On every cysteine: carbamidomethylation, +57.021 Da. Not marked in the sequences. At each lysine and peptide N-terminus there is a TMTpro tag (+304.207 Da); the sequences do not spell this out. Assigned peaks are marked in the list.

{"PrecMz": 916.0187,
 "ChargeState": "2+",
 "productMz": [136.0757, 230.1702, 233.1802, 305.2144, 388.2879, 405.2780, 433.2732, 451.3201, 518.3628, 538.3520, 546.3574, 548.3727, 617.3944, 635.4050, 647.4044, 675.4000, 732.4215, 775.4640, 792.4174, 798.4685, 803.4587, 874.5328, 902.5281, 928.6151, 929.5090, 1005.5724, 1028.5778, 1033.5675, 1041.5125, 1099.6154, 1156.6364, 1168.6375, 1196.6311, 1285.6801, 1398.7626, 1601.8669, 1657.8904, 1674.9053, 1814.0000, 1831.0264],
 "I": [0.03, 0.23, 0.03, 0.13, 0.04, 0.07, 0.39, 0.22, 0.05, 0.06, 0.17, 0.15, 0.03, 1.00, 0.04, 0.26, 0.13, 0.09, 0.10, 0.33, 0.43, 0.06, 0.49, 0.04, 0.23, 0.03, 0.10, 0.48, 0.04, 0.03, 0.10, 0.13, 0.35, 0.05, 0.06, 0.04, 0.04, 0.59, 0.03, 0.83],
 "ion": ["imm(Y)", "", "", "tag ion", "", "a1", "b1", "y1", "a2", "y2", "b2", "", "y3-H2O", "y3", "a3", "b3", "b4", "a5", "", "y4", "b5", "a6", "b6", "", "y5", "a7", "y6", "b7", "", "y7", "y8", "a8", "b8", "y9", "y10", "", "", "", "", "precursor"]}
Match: QLEGAVMYPSK
Probability: 0.99
Also possible: nothing close
PTMs: only the fixed ones; Cleavages seen: 10 of 10; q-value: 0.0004; Protein's organism: Python bivittatus; Precursor neutral mass: 1830.023 Da

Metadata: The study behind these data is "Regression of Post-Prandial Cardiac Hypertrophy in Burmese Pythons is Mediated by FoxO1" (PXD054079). Taxonomy: Python bivittatus. Conditions of this sample: material: heart ventricle tissue; mixed: pooled feeding timepoints (TMT multiplex). Protease used: trypsin. Mass spectrometer: Q Exactive HF-X. Charge deconvolution was applied to those fragments whose charge was readable.